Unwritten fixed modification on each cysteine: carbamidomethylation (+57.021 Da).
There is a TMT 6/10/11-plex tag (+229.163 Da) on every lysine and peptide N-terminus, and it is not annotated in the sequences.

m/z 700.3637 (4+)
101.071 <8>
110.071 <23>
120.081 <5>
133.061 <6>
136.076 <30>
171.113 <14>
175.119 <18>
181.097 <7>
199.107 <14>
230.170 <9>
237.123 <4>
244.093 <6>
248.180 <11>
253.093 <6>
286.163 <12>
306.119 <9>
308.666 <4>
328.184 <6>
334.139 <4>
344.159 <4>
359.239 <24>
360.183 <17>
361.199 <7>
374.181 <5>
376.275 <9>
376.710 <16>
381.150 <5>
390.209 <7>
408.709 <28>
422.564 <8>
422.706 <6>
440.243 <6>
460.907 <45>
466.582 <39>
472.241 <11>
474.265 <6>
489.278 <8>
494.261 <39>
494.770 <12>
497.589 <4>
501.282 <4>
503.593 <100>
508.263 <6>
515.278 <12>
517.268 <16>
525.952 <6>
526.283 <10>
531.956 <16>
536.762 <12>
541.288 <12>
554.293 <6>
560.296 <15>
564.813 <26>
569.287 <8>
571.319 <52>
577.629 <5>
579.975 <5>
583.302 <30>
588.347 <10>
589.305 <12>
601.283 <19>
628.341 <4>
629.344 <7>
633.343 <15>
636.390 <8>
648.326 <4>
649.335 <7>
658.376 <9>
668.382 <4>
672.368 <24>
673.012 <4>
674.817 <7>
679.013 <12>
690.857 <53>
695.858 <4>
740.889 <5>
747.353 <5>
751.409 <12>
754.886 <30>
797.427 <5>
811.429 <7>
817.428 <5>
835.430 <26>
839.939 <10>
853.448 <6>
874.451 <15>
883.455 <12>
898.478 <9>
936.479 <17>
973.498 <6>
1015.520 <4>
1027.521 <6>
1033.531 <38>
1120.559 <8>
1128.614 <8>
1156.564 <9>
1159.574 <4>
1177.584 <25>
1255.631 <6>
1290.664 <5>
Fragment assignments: imm(Q) (101.071) | imm(H) (110.071) | imm(Y) (136.076) | IG internal (171.113) | y(1) (175.119) | PT-H2O internal (181.097) | PT internal (199.107) | tag ion (230.170) | DQ internal (244.093) | HD internal (253.093) | y(5)++ (286.163) | b(3)++ (308.666) | y(3) (359.239) | HDQ internal (381.150) | b(9)+++ (422.564) | b(10)+++ (460.907) | y(4) (474.265) | b(11)+++ (503.593) | y(9)-H2O++ (508.263) | b(7)++ (515.278) | y(9)++ (517.268) | b(12)+++ (541.288) | y(5)-NH3 (554.293) | b(13)+++ (560.296) | b(8)++ (564.813) | y(5) (571.319) | b(9)++ (633.343) | y(6) (672.368) | b(10)++ (690.857) | precursor-H2O++++ (695.858) | b(11)++ (754.886) | b(12)++ (811.429) | y(7) (835.430) | b(13)++ (839.939) | b(14)-H2O++ (874.451) | b(14)++ (883.455) | y(8) (936.479) | b(16)-H2O++ (973.498) | y(9)-H2O (1015.520) | y(9) (1033.531) | y(10) (1120.559) | b(8) (1128.614) | y(11)-H2O (1159.574) | y(11) (1177.584) | y(12) (1290.664)
Rank 1: DRDSLNVVHDQIGSPTYTPDLAR (confidence 99%)
Chemical formula: C117[13C]4H193N34[15N]O41 | Monoisotopic mass: 2797.4198 Da | Matched intensity: 60%

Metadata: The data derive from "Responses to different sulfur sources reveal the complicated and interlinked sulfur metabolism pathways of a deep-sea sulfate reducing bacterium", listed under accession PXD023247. Origin (species): Oceanidesulfovibrio marinus. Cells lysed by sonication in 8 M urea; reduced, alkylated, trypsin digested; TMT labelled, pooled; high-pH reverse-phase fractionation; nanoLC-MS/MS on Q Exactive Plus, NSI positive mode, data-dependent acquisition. Experimental condition: run type: fraction series; strain: CS1; material: cells. Cleaved with trypsin. Instrument used: Q Exactive Plus. Fragmentation used: HCD.